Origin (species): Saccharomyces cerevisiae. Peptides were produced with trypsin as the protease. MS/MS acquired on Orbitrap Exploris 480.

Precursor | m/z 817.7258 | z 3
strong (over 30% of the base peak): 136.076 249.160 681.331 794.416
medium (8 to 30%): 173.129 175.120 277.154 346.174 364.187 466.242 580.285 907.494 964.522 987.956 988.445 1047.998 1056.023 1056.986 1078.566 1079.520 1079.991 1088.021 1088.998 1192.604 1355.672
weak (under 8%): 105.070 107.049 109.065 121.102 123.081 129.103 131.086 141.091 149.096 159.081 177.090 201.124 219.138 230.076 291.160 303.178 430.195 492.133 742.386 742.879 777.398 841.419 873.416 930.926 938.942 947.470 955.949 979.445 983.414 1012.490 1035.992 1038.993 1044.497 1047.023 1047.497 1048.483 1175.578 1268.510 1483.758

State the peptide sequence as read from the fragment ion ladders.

The precursor ion at m/z 817.7258 carries charge 3+, so its neutral mass is 2450.156 Da.

y ladder, read from the C-terminal end, beginning with water plus a proton (19.018):
y1 175.120: +156.102 = R
y2 303.178: +128.058 = Q
y3 466.242: +163.064 = Y
y4 580.285: +114.043 = N
y5 681.331: +101.046 = T
y6 794.416: +113.085 = L/I
y7 907.494: +113.078 = L/I
y8 964.522: +57.028 = G
y9 1078.566: +114.044 = N
y10 1192.604: +114.038 = N
y11 1355.672: +163.068 = Y
y12 1483.758: +128.086 = K
From the end of the y ladder to the whole peptide (MH+): 967.40 = a stretch that the mass alone does not identify

The b series is read from the N-terminus and starts from a proton (1.007):
b2 277.154: +276.147 = a gap that could be L/I + Y
b3 364.187: +87.033 = S

The complement of y 1483.758 lies 604.23 from b 364.187: a stretch that the mass alone does not identify

Partial sequence: <gap 276.147>S<gap 604.23>KYNNGLLTNYQR. L stands for leucine or isoleucine, which have the same mass.

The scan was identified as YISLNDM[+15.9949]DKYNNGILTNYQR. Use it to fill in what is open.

276.147: YI, 276.147 by calculation
604.23: LNDM[+15.9949]D, 604.216 by calculation
Calculated mass 2450.154 Da; observed 2450.156 Da.

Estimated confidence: confident, 99%
Annotation:
136.076	immonium Y
173.129	IS-CO internal
175.120	y1
201.124	IS internal
230.076	ND internal
249.160	a2
277.154	b2
303.178	y2
346.174	b3-H2O
364.187	b3
430.195	SLND internal
466.242	y3
580.285	y4
681.331	y5
742.386	y12++
777.398	y6-NH3
794.416	y6
841.419	y14-CH4SO++
873.416	y14++
907.494	y7
930.926	y15++
955.949	y16-CH4SO++
964.522	y8
979.445	y16-NH3++
987.956	y16++
1012.490	y17-CH4SO++
1035.992	y17-NH3++
1044.497	y17++
1078.566	y9
1088.021	y18++
1175.578	y10-NH3
1192.604	y10
1355.672	y11
1483.758	y12